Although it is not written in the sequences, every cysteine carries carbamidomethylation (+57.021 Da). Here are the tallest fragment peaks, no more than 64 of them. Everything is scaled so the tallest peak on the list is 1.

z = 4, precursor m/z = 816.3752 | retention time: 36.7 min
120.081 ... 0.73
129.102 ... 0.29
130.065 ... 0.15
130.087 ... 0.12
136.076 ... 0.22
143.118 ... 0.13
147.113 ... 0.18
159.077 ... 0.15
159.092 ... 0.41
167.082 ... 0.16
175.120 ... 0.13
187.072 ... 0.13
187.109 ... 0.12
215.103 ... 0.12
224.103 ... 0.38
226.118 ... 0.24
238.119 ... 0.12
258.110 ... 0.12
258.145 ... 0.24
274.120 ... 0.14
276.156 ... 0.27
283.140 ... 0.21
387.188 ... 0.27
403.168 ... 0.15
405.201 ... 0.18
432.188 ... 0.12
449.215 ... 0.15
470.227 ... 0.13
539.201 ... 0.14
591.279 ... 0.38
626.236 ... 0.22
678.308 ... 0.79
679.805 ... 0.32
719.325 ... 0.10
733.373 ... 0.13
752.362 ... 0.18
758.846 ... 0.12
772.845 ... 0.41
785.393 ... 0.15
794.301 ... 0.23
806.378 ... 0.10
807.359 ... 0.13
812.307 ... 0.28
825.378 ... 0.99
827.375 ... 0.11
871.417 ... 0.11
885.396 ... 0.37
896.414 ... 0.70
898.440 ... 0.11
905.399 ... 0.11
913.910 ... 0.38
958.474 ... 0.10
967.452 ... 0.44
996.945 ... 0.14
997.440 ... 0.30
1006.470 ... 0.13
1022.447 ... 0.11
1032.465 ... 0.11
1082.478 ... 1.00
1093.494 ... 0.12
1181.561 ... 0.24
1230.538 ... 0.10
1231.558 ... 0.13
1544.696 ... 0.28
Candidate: [+43.0058]-DGWHSWPIAHQWPQGPSAVDAAFSWEEK (medium)
Labelled peaks: y1 at 147.113, y2 at 276.156, y3 at 405.201, y4 at 591.279, y5 at 678.308, y6 at 825.378, y7 at 896.414, y8 at 967.452, y9 at 1082.478, y10 at 1181.561, b4 at 539.201, b5 at 626.236, b6 at 812.307, b8 at 1022.447, b9 at 1093.494, b10 at 1230.538, b11(2+) at 679.805, b12 at 1544.696, b12(2+) at 772.845, b14(2+) at 885.396, b15(2+) at 913.910, y1-18 at 129.102, y1-17 at 130.087, y2-18 at 258.145, y3-18 at 387.188, y6-18 at 807.359, b6-18 at 794.301, b15-17(2+) at 905.399, b17-18(2+) at 996.945, b17-17(2+) at 997.440, b18-18(2+) at 1032.465, int SA at 159.077, int DA at 187.072, int VD-28 at 187.109, int VD at 215.103, int PQ at 226.118, int DAA at 258.110, int SW at 274.120, int PQG at 283.140, int PSAVD at 470.227, int PIAHQW at 733.373, F immonium at 120.081, W immonium at 159.092

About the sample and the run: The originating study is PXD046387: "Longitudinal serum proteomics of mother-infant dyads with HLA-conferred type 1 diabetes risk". Sample from Homo sapiens. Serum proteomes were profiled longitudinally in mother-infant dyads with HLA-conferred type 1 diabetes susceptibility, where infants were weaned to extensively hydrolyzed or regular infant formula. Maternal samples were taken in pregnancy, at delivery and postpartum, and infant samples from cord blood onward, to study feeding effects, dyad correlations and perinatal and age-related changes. The sample: material: serum; clinical group: HLA-conferred type 1 diabetes risk. Proteolytic enzyme: trypsin. Fragmentation was carried out by HCD, with Q Exactive HF as the instrument.